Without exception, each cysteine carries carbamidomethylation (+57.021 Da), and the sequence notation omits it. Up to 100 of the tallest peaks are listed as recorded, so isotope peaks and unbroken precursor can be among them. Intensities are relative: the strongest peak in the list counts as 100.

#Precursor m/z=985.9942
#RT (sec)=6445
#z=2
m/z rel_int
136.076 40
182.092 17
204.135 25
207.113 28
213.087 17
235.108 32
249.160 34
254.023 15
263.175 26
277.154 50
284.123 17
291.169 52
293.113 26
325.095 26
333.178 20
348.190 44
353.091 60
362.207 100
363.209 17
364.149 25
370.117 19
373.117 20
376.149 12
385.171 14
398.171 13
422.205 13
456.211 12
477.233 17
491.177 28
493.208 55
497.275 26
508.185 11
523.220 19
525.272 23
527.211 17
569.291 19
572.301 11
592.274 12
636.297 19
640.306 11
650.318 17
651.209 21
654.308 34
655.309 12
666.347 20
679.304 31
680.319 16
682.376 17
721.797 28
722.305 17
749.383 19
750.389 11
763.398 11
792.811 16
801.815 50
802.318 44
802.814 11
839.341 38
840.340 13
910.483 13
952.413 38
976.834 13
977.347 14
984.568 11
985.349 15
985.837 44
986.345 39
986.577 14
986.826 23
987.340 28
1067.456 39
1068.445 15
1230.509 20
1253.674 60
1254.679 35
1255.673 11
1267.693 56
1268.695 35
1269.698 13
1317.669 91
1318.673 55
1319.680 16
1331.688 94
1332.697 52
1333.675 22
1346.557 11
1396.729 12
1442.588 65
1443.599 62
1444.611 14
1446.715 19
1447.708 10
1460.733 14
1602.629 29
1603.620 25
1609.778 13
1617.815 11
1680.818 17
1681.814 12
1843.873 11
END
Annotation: no ion series assigned
Best hit: none found

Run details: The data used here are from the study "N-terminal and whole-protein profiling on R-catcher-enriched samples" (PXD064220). Source species: Homo sapiens. Proteolysis was carried out with trypsin. The peptide ions were fragmented by HCD; the mass spectrometer was Q Exactive.